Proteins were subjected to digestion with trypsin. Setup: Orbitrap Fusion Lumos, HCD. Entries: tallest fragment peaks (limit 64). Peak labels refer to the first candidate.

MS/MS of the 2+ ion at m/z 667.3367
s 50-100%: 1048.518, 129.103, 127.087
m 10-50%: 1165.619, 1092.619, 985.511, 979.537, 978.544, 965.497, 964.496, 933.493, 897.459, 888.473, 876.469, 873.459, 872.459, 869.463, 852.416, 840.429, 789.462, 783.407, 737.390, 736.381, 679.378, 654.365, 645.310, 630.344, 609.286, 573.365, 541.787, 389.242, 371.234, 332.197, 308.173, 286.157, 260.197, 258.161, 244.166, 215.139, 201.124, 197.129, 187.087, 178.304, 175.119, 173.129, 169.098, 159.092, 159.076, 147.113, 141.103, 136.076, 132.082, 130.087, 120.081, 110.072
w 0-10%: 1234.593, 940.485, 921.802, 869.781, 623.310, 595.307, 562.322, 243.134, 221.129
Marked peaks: y(1) = 147.11; y(2) = 260.20; y(3) = 389.24; y(5) = 573.37; y(8) = 876.47; y(9) = 1048.52; y(10) = 1234.59; b(2) = 286.16; y(1)-H2O = 129.10; y(1)-NH3 = 130.09; y(3)-H2O = 371.23; y(10)-NH3²⁺ = 609.29; a(2) = 258.16; imm. W = 159.09
Possible sequences:
  VWD[Carbamidomethyl]STDALELK	0.40
  VWDSTD[Carbamidomethyl]ALELK	0.35